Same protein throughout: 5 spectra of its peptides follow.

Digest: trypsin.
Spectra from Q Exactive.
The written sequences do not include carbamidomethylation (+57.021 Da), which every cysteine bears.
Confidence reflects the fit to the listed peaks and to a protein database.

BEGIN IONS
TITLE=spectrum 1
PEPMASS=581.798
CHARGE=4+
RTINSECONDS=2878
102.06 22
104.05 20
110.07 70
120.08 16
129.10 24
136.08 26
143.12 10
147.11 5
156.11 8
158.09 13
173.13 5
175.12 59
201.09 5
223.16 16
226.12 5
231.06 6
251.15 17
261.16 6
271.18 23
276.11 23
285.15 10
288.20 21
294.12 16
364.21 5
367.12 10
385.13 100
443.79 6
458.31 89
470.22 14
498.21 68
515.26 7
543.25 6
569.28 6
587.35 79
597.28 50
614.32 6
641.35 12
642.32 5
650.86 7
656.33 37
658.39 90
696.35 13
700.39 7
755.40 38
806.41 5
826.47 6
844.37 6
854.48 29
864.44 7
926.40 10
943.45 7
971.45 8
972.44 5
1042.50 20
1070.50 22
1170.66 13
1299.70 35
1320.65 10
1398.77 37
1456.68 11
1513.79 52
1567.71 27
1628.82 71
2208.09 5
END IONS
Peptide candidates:
- SCHIVVDDVEREQVAEGIIR	99%
Ion assignments:
102.06  imm E
110.07  imm H
158.09  y1-NH3
175.12  y1
201.09  internal AE
223.16  internal HI-CO
231.06  internal DD
251.15  internal HI
271.18  y2-NH3
288.20  y2
367.12  b3-H2O
385.13  b3
458.31  y4
470.22  a4
498.21  b4
587.35  y5
597.28  b5
658.39  y6
696.35  b6
806.41  y14-NH3^2
864.44  y15^2
926.40  b8
1170.66  y10
1299.70  y11
1398.77  y12
1513.79  y13
1567.71  b13
1628.82  y14

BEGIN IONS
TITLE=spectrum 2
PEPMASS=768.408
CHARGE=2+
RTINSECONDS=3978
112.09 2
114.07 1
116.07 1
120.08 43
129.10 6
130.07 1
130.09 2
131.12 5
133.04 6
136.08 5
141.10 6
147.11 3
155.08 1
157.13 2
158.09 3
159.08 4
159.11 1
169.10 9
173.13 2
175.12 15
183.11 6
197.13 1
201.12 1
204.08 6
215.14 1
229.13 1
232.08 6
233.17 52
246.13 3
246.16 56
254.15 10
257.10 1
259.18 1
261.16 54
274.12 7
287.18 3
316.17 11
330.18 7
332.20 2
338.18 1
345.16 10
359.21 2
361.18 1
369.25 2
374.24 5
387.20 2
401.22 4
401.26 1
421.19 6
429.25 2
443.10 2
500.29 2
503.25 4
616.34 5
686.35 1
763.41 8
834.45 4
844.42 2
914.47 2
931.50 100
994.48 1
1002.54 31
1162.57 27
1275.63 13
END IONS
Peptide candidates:
- IFLCAPAFIAADAR	99%
Ion assignments:
112.09  imm R-NH3
120.08  imm F
133.04  imm C(cam)
141.10  internal AP-CO
158.09  y1-NH3
169.10  internal AP
175.12  y1
204.08  internal CA-CO
229.13  y2-NH3
232.08  internal CA
233.17  a2
246.16  y2
261.16  b2
274.12  internal LC
316.17  internal PAF
332.20  internal AFI
345.16  internal LCA
361.18  y3
374.24  b3
387.20  internal APAF
421.19  internal FLC
429.25  internal PAFI
500.29  internal PAFIA
616.34  y6
763.41  y7
834.45  y8
931.50  y9
1002.54  y10
1162.57  y11

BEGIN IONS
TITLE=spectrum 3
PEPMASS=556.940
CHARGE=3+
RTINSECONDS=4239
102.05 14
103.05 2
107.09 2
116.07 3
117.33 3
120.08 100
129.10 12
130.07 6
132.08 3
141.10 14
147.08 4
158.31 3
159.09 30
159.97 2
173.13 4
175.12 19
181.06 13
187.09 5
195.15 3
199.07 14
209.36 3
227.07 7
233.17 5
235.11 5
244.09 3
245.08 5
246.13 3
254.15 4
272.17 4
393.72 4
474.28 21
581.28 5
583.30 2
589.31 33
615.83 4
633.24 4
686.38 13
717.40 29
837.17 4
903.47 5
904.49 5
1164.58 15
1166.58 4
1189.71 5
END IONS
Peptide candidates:
- EDFLSSSWKDWLR	99%
Ion assignments:
102.05  a1
120.08  imm F
159.09  imm W
175.12  y1
227.07  b2-H2O
245.08  b2
474.28  y3
589.31  y4
717.40  y5
903.47  y6
1164.58  y9

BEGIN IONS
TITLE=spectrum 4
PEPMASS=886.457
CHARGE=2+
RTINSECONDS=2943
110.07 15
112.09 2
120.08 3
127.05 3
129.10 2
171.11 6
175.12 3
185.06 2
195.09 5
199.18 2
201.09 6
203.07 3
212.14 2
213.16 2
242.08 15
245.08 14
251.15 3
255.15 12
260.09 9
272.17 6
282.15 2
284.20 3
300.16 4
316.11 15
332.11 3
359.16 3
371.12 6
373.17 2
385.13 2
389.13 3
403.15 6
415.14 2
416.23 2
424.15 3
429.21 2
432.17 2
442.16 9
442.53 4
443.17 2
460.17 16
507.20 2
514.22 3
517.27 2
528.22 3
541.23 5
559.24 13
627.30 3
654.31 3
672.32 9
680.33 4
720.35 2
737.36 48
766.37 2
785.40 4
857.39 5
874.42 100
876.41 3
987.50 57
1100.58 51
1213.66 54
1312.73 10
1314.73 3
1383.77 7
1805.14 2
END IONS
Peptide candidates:
- GSDEAVLLIHGYTGSPR	99%
Ion assignments:
110.07  imm H
112.09  imm R-NH3
127.05  b2-H2O
171.11  internal AV
175.12  y1
185.06  internal SD-H2O
195.09  internal HG
201.09  internal EA
203.07  internal SD
213.16  internal VL
242.08  b3-H2O
245.08  internal DE
251.15  internal IH
255.15  y2-NH3
260.09  b3
272.17  y2
282.15  internal EAV-H2O
284.20  internal AVL
300.16  internal EAV
316.11  internal DEA
332.11  internal SDE
371.12  b4-H2O
389.13  b4
403.15  internal SDEA
416.23  y4
432.17  a5
442.16  b5-H2O
460.17  b5
517.27  y5
541.23  b6-H2O
559.24  b6
654.31  b7-H2O
672.32  b7
680.33  y6
737.36  y7
785.40  b8
857.39  y8-NH3
874.42  y8
987.50  y9
1100.58  y10
1213.66  y11
1312.73  y12
1383.77  y13

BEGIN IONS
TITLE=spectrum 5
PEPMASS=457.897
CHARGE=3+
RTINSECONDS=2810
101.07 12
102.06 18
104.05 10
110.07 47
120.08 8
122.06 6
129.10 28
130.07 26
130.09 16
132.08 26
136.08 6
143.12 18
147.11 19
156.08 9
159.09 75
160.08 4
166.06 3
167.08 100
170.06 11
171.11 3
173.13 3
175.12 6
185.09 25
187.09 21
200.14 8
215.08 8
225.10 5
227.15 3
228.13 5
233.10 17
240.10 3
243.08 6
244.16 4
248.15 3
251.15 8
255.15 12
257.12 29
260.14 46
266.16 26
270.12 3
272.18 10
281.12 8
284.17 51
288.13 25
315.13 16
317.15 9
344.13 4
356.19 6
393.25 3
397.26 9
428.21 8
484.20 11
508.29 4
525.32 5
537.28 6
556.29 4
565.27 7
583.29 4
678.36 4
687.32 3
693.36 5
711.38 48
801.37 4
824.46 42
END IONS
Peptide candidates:
- EMTWLGEQIHK	99%
Ion assignments:
101.07  imm Q
102.06  a1
104.05  imm M
110.07  imm H
129.10  y1-H2O
130.09  y1-NH3
147.11  y1
159.09  imm W
233.10  a2
243.08  b2-H2O
266.16  y2-H2O
284.17  y2
315.13  internal GEQ
344.13  b3-H2O
356.19  y6^2
397.26  y3
428.21  internal LGEQ
508.29  y4-NH3
525.32  y4
693.36  y6-H2O
711.38  y6
824.46  y7

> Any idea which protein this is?
Alpha/beta fold hydrolase (FUT82_12860, A0A0B7GWZ7, Treponema phagedenis).

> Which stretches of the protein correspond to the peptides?
GSDEAVLLIHGYTGSPR (21-37), EMTWLGEQIHK (38-48), EDFLSSSWKDWLR (66-78), IFLCAPAFIAADAR (118-131), SCHIVVDDVEREQVAEGIIR (230-249).

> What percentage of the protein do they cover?
75 of 253 residues; coverage 30%.